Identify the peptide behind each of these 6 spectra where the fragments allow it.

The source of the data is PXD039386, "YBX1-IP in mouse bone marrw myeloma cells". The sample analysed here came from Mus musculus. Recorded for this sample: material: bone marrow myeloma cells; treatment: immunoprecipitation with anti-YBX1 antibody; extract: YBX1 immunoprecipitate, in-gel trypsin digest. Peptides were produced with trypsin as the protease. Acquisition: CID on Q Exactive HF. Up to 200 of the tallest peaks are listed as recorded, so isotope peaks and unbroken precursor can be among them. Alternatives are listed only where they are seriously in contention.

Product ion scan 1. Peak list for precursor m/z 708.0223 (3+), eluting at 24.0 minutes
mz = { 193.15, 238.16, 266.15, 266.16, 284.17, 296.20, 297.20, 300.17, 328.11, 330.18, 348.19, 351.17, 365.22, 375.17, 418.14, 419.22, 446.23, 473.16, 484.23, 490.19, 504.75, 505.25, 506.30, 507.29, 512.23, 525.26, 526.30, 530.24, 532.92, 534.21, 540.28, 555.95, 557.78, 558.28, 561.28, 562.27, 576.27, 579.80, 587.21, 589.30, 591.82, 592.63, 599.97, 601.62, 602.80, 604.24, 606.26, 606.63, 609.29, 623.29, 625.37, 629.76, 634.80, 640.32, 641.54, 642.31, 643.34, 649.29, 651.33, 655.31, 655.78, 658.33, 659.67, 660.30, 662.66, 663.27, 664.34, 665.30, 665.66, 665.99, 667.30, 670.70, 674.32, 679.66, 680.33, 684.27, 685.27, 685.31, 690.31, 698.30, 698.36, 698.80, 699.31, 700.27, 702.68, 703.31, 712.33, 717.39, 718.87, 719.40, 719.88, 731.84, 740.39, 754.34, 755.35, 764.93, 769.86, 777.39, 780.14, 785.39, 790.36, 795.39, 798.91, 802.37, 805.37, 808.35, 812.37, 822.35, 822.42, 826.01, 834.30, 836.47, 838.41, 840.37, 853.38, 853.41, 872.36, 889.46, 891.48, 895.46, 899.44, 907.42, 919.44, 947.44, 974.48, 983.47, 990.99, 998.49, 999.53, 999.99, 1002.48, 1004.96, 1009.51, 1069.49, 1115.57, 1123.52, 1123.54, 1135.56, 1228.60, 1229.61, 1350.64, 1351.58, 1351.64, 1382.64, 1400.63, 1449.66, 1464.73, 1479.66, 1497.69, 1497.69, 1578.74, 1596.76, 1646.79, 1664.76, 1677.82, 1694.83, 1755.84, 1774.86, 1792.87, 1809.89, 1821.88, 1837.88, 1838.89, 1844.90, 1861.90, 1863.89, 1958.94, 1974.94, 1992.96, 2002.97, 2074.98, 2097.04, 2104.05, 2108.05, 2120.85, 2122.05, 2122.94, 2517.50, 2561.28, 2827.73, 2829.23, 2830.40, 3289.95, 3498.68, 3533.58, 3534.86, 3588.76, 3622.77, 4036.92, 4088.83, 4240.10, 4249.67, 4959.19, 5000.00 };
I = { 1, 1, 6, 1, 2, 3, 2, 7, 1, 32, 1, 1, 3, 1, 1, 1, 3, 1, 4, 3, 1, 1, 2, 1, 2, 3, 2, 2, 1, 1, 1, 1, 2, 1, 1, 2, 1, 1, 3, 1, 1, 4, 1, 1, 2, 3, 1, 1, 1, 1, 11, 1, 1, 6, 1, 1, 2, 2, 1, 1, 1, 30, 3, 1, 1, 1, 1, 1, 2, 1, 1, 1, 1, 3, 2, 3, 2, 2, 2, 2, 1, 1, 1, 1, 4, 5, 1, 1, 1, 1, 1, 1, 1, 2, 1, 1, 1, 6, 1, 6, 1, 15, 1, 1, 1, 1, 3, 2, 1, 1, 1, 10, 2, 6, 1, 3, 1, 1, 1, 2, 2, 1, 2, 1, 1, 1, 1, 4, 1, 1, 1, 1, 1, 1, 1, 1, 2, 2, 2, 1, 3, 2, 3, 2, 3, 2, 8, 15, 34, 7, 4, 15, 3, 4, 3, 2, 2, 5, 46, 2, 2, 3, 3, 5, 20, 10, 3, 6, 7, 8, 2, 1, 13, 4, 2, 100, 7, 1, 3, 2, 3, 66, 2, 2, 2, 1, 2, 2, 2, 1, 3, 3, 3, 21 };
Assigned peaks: 284.17: y2; 561.28: y4; 658.33: y5; 795.39: y6; 504.75: y8 2+; 1123.52: y9; 562.27: y9 2+; 1400.63: y11; 1497.69: y12; 1596.76: y13; 1792.87: y15; 1861.90: y16; 330.18: b3; 526.30: b5; 625.37: b6; 836.47: b8; 999.53: b9; 1228.60: b11; 1464.73: b13; 838.41: b15 2+; 266.16: y2-H2O; 634.80: y10-H2O 2+; 1382.64: y11-H2O; 1479.66: y12-H2O; 1578.74: y13-H2O; 790.36: y13-NH3 2+; 1677.82: y14-H2O; 1774.86: y15-H2O; 1958.94: b17-NH3; 2122.05: precursor; 266.15: int(S[Dehydrated]PV); 296.20: int(PVV); 351.17: int(NVH); 365.22: int(S[Dehydrated]PVV); 375.17: int(PNY); 490.19: int(PNYD); 507.29: int(PVVPN); 512.23: int(HPNY); 604.24: int(PNYDN); 703.31: int(PNYDNV); 1229.61: b11 isotope
Best hit: FLS[Dehydrated]PVVPNYDNVHPNYHK (leaning, 75%)

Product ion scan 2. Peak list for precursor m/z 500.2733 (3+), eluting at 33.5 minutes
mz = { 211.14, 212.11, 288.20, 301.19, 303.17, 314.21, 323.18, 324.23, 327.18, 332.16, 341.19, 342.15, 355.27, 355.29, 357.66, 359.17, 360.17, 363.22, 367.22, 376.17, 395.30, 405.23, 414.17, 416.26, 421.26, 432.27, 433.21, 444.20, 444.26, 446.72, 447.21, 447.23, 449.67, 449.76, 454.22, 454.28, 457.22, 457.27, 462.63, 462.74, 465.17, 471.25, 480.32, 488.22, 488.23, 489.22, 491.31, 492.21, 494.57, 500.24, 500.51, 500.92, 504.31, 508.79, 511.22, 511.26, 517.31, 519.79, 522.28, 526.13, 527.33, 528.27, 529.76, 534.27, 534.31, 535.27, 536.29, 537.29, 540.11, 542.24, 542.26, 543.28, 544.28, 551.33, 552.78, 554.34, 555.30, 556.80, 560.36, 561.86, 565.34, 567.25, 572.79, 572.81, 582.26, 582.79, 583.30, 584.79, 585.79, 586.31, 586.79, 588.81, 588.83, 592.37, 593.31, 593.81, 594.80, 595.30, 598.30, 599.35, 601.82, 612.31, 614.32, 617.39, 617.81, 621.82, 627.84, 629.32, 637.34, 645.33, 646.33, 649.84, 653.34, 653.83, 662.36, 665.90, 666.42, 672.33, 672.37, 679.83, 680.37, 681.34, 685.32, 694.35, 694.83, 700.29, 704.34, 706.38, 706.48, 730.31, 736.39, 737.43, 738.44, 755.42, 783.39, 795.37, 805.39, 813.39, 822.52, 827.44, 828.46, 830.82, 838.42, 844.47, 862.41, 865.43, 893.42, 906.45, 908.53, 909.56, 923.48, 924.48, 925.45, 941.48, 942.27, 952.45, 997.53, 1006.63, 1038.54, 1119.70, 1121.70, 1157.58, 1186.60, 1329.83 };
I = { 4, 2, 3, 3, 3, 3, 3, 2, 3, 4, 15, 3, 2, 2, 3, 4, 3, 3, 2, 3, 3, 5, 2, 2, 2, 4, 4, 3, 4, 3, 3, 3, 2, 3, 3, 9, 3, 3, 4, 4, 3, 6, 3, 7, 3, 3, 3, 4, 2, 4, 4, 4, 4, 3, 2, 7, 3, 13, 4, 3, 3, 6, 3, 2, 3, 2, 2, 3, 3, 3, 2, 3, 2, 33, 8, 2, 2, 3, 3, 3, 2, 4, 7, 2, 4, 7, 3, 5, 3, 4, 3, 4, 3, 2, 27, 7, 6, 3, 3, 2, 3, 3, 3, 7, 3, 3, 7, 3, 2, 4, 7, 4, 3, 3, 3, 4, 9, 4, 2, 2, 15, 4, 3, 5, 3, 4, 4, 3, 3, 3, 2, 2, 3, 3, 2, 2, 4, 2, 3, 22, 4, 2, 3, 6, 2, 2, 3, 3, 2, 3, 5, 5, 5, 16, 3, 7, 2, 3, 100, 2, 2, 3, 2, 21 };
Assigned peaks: 341.19: y2; 454.28: y3; 551.33: y4; 680.37: y5; 827.44: y6; 941.48: y7; 471.25: y7 2+; 1038.54: y8; 593.31: y9 2+; 649.84: y10 2+; 706.38: y11 2+; 314.21: b3; 672.37: b6; 323.18: y2-H2O; 534.31: y4-NH3; 662.36: y5-H2O; 405.23: y6-H2O 2+; 923.48: y7-H2O; 462.74: y7-NH3 2+; 511.26: y8-NH3 2+; 584.79: y9-NH3 2+; 211.14: int(PL); 359.17: int(FPN); 488.22: int(PNFE); 534.27: int(EPLH[Carbamidomethyl]); 489.22: int(PNFE) isotope; 593.81: y9 2+ isotope; 924.48: y7-H2O isotope
Best hit: SLIFPNFEPLH[Carbamidomethyl]K (leaning, 70%)

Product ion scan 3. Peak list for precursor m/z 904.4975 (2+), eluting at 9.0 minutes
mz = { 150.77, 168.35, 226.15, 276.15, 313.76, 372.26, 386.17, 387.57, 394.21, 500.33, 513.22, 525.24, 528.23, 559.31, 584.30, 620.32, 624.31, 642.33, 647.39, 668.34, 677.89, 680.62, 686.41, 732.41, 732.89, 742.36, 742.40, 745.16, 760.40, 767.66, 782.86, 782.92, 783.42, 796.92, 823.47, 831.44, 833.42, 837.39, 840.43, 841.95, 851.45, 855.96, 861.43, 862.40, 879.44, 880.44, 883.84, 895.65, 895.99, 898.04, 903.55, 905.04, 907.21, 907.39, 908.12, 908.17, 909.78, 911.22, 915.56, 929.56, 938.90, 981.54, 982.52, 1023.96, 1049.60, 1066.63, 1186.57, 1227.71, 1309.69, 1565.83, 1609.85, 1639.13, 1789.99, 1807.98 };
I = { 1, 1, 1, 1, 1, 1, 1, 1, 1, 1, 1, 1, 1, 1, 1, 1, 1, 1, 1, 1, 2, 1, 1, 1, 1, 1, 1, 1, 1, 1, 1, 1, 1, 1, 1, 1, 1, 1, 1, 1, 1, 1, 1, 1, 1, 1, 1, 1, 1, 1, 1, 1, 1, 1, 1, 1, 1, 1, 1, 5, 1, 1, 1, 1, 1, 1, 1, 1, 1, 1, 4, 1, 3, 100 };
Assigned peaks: 372.26: y3; 647.39: y5; 929.56: y7; 1066.63: y8; 1609.85: y13; 584.30: b5; 879.44: b8; 782.92: b13 2+; 831.44: b14 2+; 1049.60: y8-NH3; 796.92: y13-NH3 2+; 624.31: b6-NH3; 861.43: b8-H2O; 862.40: b8-NH3; 895.99: precursor-NH3 2+; 1807.98: precursor; 783.42: b13 2+ isotope; 880.44: b8 isotope
Best hit: VVQEQGTHPK[Carbamidomethyl]FQKPK (doubtful, 35%)

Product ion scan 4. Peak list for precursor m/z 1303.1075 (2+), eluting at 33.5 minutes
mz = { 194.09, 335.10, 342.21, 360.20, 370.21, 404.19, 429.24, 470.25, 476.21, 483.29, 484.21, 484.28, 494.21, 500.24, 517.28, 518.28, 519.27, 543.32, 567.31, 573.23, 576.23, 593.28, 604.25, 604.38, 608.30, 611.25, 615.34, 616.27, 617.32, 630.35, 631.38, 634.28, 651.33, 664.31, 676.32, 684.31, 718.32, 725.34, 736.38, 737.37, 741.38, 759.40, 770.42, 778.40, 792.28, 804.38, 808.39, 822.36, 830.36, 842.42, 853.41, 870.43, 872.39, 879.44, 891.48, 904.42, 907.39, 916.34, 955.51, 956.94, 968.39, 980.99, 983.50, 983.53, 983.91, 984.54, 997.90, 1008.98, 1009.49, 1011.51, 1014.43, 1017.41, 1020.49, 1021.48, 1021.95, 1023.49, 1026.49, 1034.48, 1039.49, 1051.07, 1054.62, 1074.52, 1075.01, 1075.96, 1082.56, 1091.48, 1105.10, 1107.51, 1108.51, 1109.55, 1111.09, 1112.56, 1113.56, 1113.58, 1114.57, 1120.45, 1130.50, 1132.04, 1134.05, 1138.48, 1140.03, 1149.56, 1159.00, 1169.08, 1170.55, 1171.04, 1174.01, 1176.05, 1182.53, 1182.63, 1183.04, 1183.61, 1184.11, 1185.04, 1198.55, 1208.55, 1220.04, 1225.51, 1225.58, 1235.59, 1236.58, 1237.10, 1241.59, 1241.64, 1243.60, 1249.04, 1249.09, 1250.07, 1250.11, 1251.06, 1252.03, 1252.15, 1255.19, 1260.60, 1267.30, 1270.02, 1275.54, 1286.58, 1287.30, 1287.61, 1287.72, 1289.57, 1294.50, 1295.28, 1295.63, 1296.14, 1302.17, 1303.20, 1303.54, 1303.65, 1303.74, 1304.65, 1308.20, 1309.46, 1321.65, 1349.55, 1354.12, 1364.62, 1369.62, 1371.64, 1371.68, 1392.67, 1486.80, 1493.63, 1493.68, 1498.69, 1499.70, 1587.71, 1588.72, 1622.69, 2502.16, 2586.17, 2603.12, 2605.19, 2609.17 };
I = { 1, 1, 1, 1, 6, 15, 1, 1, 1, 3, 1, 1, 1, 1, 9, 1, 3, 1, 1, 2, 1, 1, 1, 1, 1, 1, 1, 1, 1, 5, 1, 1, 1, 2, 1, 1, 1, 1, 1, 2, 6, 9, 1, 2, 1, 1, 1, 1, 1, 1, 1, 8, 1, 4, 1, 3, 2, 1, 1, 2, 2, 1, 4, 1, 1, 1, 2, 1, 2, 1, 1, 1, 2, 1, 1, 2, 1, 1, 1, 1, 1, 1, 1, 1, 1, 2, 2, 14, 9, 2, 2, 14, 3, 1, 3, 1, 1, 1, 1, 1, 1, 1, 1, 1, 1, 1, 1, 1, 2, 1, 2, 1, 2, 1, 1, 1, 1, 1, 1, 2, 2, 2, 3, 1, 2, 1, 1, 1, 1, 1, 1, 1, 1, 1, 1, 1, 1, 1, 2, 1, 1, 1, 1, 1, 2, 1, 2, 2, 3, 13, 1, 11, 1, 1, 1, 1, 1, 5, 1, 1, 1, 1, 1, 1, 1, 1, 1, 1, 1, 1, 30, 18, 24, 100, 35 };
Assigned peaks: 404.19: y3; 517.28: y4; 630.35: y5; 759.40: y6; 1020.49: y8; 1107.51: y9; 1235.59: y10; 1364.62: y11; 1493.68: y12; 1622.69: y13; 1182.53: y19 2+; 370.21: b3; 483.29: b4; 741.38: b6; 870.43: b7; 983.50: b8; 1112.56: b9; 1241.59: b10; 1498.69: b12; 500.24: y4-NH3; 1174.01: y19-NH3 2+; 853.41: b7-NH3; 342.21: a3; 2605.19: precursor; 518.28: y4 isotope; 1108.51: y9 isotope; 1113.56: b9 isotope; 1114.57: b9 2nd isotope; 1183.04: y19 2+ isotope
Best hit: [Carbamidomethyl]-IAQLEEELEEEQSNM[Oxidation]ELLNDR (leaning, 75%)

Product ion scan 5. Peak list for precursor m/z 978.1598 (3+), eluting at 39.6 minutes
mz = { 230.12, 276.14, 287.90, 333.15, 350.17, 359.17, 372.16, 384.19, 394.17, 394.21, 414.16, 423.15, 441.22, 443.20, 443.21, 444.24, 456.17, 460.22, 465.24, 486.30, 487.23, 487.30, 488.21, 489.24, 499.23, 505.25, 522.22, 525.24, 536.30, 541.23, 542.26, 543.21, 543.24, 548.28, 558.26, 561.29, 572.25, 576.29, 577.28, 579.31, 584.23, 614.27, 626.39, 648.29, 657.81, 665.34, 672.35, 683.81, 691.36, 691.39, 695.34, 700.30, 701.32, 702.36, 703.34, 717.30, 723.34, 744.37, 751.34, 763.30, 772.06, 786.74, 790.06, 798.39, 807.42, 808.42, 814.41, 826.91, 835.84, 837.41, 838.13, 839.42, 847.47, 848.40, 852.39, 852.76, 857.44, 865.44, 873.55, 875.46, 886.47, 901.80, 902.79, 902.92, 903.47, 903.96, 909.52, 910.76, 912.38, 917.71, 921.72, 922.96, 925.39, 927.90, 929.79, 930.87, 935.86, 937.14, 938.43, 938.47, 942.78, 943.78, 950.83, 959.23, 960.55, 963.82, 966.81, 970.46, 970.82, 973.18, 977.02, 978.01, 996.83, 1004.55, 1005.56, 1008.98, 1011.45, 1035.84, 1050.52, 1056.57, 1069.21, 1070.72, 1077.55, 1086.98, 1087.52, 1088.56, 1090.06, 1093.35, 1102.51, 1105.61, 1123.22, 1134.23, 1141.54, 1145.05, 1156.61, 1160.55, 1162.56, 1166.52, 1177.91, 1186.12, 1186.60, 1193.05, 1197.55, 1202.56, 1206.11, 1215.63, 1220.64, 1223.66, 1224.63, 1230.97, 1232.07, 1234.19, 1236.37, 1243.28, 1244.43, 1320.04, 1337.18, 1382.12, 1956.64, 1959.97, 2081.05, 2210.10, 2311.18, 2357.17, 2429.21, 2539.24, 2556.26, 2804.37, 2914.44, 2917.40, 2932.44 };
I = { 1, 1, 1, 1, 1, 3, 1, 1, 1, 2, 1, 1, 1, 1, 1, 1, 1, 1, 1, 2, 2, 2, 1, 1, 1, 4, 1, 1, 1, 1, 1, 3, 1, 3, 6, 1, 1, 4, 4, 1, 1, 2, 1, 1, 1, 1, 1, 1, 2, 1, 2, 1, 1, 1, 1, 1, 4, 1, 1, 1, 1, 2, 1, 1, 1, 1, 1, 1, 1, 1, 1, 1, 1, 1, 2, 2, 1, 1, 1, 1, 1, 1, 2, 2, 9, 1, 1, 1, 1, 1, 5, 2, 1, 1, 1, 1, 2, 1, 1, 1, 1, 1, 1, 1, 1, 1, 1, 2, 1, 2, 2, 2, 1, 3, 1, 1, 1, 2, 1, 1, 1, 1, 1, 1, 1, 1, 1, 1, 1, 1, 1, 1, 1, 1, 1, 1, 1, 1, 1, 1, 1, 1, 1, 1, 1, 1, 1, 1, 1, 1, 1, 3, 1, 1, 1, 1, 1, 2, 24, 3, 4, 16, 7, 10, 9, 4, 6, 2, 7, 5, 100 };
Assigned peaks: 486.30: y4; 807.42: y7; 903.47: y16 2+; 2081.05: y18; 2210.10: y19; 2357.17: y20; 2556.26: y22; 2804.37: y24; 230.12: b3; 505.25: b5; 576.29: b6; 723.34: b7; 852.39: b8; 1145.05: b20 2+; 1206.11: y21-NH3 2+; 2539.24: y22-NH3; 359.17: b4-H2O; 487.23: b5-H2O; 488.21: b5-NH3; 1166.52: b11-H2O; 548.28: a6; 2932.44: precursor; 808.42: y7 isotope
Best hit: AGTFQAFEQFGQQLLAH[Carbamidomethyl]GHYASPEIK (doubtful, 20%); or AGTFQAFEQFGQQLLAHGH[Carbamidomethyl]YASPEIK (doubtful, 20%)
Positional isomers that this scan does not fully resolve.

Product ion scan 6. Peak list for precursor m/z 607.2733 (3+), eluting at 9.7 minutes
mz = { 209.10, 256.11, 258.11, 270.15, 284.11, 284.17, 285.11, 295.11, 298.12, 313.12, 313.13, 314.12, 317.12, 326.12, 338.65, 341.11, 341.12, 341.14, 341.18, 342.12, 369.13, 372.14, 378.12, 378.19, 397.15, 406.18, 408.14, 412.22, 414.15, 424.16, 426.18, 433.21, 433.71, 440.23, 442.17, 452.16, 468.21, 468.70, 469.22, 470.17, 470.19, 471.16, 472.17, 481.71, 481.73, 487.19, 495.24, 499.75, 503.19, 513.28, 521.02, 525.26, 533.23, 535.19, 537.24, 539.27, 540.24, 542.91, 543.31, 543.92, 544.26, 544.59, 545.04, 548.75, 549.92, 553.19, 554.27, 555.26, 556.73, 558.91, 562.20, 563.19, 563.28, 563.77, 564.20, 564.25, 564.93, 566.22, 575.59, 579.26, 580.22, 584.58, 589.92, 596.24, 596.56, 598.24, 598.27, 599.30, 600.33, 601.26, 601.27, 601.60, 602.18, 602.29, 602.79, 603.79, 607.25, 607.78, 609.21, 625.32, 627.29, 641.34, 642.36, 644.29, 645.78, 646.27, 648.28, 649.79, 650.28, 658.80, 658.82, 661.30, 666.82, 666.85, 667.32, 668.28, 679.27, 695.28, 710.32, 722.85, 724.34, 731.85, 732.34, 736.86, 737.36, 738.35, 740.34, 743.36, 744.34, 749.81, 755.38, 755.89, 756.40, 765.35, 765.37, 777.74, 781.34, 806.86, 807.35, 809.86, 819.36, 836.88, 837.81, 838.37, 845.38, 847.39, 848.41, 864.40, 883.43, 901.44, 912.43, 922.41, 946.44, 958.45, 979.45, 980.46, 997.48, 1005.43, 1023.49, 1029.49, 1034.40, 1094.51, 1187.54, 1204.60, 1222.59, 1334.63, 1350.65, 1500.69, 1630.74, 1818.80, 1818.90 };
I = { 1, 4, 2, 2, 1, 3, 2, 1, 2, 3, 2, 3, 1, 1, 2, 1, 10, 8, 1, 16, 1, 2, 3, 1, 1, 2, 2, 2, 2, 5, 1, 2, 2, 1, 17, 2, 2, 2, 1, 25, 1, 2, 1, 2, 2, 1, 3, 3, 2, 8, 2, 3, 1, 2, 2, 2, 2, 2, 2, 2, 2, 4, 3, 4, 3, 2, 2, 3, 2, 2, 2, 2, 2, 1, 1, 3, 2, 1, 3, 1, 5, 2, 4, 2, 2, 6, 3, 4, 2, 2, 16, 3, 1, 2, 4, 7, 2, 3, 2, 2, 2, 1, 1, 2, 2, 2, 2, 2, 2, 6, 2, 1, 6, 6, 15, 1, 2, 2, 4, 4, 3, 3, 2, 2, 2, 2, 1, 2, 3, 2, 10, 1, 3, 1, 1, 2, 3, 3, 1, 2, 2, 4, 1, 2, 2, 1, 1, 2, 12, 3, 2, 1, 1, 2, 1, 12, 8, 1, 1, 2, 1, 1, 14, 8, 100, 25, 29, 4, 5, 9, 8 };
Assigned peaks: 284.17: y2; 513.28: y4; 641.34: y5; 755.38: y6; 378.19: y6 2+; 883.43: y7; 997.48: y8; 563.28: y9 2+; 1222.59: y10; 1350.65: y11; 740.34: y12 2+; 341.12: b3; 470.17: b4; 695.28: b6; 738.35: y6-NH3; 433.21: y7-H2O 2+; 433.71: y7-NH3 2+; 979.45: y8-H2O; 980.46: y8-NH3; 554.27: y9-H2O 2+; 1204.60: y10-H2O; 602.79: y10-H2O 2+; 666.82: y11-H2O 2+; 667.32: y11-NH3 2+; 731.85: y12-NH3 2+; 452.16: b4-H2O; 580.22: b5-H2O; 313.13: a3; 442.17: a4; 601.27: precursor-H2O 3+; 258.11: int(EQ); 710.32: int(PQNQNQ); 601.60: precursor-H2O 3+ isotope
Best hit: GN[Ammonia-loss]WEQPQNQNQTQHK (tentative, 60%); or GNWEQ[Ammonia-loss]PQNQNQTQHK (doubtful, 10%)
Positional isomers that this scan does not fully resolve.